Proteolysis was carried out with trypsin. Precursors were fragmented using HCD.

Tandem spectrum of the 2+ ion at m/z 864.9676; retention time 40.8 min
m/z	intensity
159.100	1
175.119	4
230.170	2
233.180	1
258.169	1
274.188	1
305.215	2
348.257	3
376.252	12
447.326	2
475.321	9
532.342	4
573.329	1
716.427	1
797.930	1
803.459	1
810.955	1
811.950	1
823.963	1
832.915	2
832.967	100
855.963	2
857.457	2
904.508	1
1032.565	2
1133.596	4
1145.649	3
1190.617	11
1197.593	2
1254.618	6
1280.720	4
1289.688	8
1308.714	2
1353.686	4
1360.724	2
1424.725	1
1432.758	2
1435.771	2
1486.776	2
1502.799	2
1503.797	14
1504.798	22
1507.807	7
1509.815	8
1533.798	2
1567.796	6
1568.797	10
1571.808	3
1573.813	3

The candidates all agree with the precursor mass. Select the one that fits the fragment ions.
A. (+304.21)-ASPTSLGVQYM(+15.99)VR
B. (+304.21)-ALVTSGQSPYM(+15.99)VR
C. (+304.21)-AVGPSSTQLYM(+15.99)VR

C, i.e. (+304.21)-AVGPSSTQLYM(+15.99)VR. Matched b and y ions by option: 6 for A, 6 for B and 14 for C.

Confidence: 99%
Assigned peaks: 175.119 y1+, 274.188 y2+, 305.215 intact tag, 348.257 a1+, 376.252 b1+, 447.326 a2+, 475.321 b2+, 532.342 b3+, 716.427 b5+, 803.459 b6+, 832.967 precursor-CH4SO++, 855.963 precursor-H2O++, 904.508 b7+, 1032.565 b8+, 1133.596 y10-CH4SO+, 1145.649 b9+, 1190.617 y11-CH4SO+, 1197.593 y10+, 1254.618 y11+, 1280.720 a10+, 1289.688 y12-CH4SO+, 1308.714 b10+, 1353.686 y12+